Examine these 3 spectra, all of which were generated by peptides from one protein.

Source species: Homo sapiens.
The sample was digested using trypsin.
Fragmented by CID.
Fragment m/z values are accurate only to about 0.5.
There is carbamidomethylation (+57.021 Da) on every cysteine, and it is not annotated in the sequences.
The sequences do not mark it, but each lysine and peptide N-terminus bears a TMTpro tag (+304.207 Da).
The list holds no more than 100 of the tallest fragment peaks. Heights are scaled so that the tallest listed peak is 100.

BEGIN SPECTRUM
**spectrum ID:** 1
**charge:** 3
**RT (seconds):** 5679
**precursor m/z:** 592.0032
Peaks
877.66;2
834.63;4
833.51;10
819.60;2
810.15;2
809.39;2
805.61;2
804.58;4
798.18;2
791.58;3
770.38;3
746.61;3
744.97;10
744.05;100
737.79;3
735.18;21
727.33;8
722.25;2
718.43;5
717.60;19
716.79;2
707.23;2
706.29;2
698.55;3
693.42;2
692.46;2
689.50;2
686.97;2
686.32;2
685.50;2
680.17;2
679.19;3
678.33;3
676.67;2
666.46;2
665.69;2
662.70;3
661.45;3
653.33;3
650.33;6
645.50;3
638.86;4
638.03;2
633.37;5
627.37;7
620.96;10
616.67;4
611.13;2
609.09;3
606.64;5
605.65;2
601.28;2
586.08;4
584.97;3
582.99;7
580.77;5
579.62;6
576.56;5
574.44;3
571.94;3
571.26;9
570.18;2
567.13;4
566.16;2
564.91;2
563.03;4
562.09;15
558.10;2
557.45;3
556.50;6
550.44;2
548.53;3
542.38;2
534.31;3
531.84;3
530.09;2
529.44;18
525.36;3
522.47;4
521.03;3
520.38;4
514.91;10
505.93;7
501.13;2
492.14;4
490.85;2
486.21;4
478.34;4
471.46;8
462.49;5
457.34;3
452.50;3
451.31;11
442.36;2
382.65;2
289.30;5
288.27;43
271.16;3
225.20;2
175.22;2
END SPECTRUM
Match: LLADSHSLVMDLR (very strong, 99%)
Marked peaks: 175.22 y(1), 288.27 y(2), 471.46 b(6)(2+), 514.91 b(7)(2+), 529.44 y(9)(2+), 534.31 y(4), 571.26 b(8)(2+), 620.96 b(9)(2+), 633.37 y(5), 717.60 b(4), 718.43 b(4) 13C, 735.18 b(11)-H2O(2+), 744.05 b(11)(2+), 746.61 y(6), 804.58 b(5), 805.61 b(5) 13C, 833.51 y(7), 834.63 y(7) 13C

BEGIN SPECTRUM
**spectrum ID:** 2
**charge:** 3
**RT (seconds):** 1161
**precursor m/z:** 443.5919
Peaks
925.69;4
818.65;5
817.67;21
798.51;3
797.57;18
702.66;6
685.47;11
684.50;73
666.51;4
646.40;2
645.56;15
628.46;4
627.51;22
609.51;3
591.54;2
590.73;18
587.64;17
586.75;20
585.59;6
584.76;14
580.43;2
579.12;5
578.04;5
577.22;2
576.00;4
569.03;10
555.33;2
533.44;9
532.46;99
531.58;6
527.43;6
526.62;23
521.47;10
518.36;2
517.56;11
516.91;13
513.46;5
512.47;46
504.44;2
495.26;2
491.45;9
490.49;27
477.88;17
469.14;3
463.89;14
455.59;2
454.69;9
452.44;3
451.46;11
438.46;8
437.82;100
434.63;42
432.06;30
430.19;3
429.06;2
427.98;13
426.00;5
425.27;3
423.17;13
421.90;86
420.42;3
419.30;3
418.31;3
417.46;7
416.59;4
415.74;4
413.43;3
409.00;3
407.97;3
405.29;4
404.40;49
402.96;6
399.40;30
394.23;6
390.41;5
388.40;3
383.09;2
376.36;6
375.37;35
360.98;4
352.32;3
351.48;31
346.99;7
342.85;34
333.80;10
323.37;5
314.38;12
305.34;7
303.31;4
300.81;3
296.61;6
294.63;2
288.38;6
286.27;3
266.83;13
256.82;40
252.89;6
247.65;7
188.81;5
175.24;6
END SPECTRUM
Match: VQIGDHSLR (very strong, 99%)
Marked peaks: 175.24 y(1), 256.82 y(4)(2+), 266.83 y(7)(3+) or b(2)(2+), 288.38 y(2), 314.38 y(5)(2+), 333.80 y(6)-H2O(2+), 342.85 y(6)(2+), 375.37 y(3), 399.40 y(7)(2+), 404.40 b(1), 405.29 b(1) 13C, 437.82 prec-H2O(3+), 477.88 b(6)(2+), 504.44 a(2), 512.47 y(4), 513.46 y(4) 13C, 521.47 b(7)(2+), 532.46 b(2), 533.44 b(2) 13C, 569.03 b(8)-H2O(2+), 627.51 y(5) or b(3)-H2O, 645.56 b(3), 646.40 b(3) 13C, 684.50 y(6), 685.47 y(6) 13C, 702.66 b(4), 797.57 y(7), 798.51 y(7) 13C, 817.67 b(5), 818.65 b(5) 13C, 925.69 y(8)

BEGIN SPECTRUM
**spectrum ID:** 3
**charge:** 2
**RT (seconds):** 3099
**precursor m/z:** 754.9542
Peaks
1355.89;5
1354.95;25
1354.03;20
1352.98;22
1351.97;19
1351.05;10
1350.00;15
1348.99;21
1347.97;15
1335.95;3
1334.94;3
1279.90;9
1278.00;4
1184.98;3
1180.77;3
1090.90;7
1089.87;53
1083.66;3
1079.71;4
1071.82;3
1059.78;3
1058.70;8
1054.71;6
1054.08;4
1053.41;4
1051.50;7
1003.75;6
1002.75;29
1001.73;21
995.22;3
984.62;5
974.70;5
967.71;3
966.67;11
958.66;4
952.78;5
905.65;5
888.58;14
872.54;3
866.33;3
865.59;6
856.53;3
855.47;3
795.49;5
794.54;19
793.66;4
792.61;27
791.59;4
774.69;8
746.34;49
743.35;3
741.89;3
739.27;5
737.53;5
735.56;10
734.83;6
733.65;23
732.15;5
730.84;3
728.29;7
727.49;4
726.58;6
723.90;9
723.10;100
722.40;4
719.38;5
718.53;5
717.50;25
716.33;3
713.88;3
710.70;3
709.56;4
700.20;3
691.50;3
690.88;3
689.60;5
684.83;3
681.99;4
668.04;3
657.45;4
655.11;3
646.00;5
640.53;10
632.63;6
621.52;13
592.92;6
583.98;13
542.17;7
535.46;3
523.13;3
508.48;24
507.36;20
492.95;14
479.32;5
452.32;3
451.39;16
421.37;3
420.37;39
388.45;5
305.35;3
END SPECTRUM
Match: DSPIGNLGK (very strong, 99%)
Marked peaks: 420.37 b(1), 421.37 b(1) 13C, 451.39 y(1), 452.32 y(1) 13C, 479.32 a(2), 507.36 b(2), 508.48 y(2), 621.52 y(3), 717.50 b(4), 735.56 y(4), 746.34 prec-H2O(2+), 792.61 y(5), 793.66 y(5) 13C, 888.58 b(6), 905.65 y(6), 1001.73 b(7), 1002.75 y(7), 1003.75 y(7) 13C, 1058.70 b(8), 1059.78 b(8) 13C, 1071.82 y(8)-H2O, 1089.87 y(8), 1090.90 y(8) 13C

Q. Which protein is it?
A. Microtubule cross-linking factor 1 (MTCL1, Q9Y4B5).